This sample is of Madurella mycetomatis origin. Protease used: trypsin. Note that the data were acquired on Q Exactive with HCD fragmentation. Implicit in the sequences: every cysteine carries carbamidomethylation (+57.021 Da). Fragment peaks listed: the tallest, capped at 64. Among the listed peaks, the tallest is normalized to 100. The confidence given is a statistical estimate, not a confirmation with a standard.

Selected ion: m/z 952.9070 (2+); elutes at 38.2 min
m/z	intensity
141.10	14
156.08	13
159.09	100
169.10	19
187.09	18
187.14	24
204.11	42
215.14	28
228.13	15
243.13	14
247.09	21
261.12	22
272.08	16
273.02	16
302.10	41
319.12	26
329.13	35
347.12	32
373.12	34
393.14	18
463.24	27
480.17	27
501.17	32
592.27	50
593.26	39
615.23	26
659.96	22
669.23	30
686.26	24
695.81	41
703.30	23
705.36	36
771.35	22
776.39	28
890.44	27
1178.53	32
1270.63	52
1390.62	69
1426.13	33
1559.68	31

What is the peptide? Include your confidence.
WCPAPDCQNAIECGVK
Estimated confidence: confident

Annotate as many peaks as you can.
y4 at 463.24 | y5 at 592.27 | y6 at 705.36 | y7 at 776.39 | y8 at 890.44 | y10 at 1178.53 | y12 at 1390.62 | y12²⁺ at 695.81 | b2 at 347.12 | y14-NH3²⁺ at 771.35 | a2 at 319.12 | int PA-CO at 141.10 | int PA at 169.10 | int IE-CO at 215.14 | int IE at 243.13 | int CPA at 329.13 | int PDC at 373.12 | int PDCQ at 501.17 | int PDCQNA at 686.26 | W immonium at 159.09

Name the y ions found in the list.
y4, y5, y6, y7, y8, y10 and y12.

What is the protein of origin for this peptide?
RBR-type E3 ubiquitin transferase (MMYC01_201338, A0A175WFH5), residues 228 to 243.